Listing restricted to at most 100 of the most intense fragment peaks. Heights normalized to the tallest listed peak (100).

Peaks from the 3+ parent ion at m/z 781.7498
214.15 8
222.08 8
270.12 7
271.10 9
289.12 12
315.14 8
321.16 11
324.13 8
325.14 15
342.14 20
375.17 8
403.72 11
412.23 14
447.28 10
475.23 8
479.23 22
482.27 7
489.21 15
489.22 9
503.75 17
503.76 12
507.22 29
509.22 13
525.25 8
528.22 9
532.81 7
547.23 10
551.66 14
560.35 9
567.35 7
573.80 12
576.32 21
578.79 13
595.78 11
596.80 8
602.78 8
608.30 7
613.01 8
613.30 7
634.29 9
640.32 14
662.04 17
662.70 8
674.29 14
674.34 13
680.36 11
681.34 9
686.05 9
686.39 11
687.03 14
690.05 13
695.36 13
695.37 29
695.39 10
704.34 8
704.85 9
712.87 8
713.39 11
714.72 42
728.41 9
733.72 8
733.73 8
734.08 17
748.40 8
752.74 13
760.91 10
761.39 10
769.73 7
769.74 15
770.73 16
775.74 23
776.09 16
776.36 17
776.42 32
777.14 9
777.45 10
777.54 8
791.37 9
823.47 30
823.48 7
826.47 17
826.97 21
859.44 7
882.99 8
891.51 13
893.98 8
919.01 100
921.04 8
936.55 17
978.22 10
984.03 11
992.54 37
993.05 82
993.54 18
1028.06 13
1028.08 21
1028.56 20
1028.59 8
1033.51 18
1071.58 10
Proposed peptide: SGGSAFGQVKSSVSQIKSYGQLK
P(correct): 0.99
Other possibilities: none
Modified residues: none
Molecular formula: C102H167N29O34
Theoretical neutral mass: 2342.2230 Da
Precursor error: +1.9 ppm
Matched intensity: 48%
Backbone bonds with an ion: 14 of 22
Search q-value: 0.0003
Measured neutral mass: 2342.228 Da
Order not shown by the fragments: G7-Q8, K10-S11, S12-V13, S18-K23
Labelled peaks:
m/z 271.10: b4-18
m/z 342.14: b5-18
m/z 403.72: y7-17^2+
m/z 412.23: y7^2+
m/z 489.21: b6-18
m/z 503.75: b11^2+
m/z 507.22: b6
m/z 532.81: y9^2+
m/z 576.32: y10^2+
m/z 596.80: b13^2+
m/z 640.32: b14^2+
m/z 674.29: b8-18
m/z 695.37: y6
m/z 704.34: b15^2+
m/z 714.72: y20^3+
m/z 733.73: y21^3+
m/z 752.74: y22^3+
m/z 775.74: prec-18^3+
m/z 791.37: b9
m/z 823.47: y7
m/z 826.47: y15^2+
m/z 826.97: y15^2+ isotope
m/z 859.44: b18-18^2+
m/z 919.01: y17^2+
m/z 936.55: y8
m/z 984.03: y18-17^2+
m/z 992.54: y18^2+
m/z 993.05: y18^2+ isotope
m/z 1028.06: y19^2+
m/z 1028.56: y19^2+ isotope
m/z 1033.51: b21-18^2+
m/z 1071.58: y20^2+

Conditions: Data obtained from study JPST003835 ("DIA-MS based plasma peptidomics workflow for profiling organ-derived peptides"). The sample material stems from Mus musculus. Experimental condition: material: muscle; extract: endogenous peptide extract. Undigested sample; no protease applied. These spectra were measured on timsTOF HT.